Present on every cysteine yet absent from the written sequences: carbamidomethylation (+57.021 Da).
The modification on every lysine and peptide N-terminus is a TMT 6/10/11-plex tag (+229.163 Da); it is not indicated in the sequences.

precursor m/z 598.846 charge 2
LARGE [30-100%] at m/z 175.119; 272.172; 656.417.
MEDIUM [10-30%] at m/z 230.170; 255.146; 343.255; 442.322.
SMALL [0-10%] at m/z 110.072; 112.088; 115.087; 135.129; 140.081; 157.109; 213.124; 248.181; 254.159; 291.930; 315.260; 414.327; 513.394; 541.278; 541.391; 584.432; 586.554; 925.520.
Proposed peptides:
1. LVVDPGDPR (secure)
Mods: only the fixed ones
Elemental formula: C50[13C]4H90N13[15N]O16
Monoisotopic mass: 1195.6764 Da
Backbone bonds with an ion: 6 of 8
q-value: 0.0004
Specificity: one end was not made by the enzyme
Order not shown by the fragments: P5-D7
Fragment assignments:
272.172 → y2
656.417 → b4
175.119 → y1
343.255 → b1
442.322 → b2
230.170 → intact tag
255.146 → y2-NH3
315.260 → a1
541.391 → b3
925.520 → b7
414.327 → a2
541.278 → y5
513.394 → a3
254.159 → y2-H2O
157.109 → y1-H2O
112.088 → imm R-NH3

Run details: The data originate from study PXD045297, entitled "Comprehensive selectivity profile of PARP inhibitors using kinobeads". Species sampled: Homo sapiens. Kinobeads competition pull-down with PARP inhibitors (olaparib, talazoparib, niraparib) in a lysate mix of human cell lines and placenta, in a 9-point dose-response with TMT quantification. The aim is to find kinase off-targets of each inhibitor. Recorded for this sample: material: lysate mix of HEK293, K-562, HepG2 cells and placenta; method: kinobeads pull-down, TMT labelled. Proteolysis: trypsin.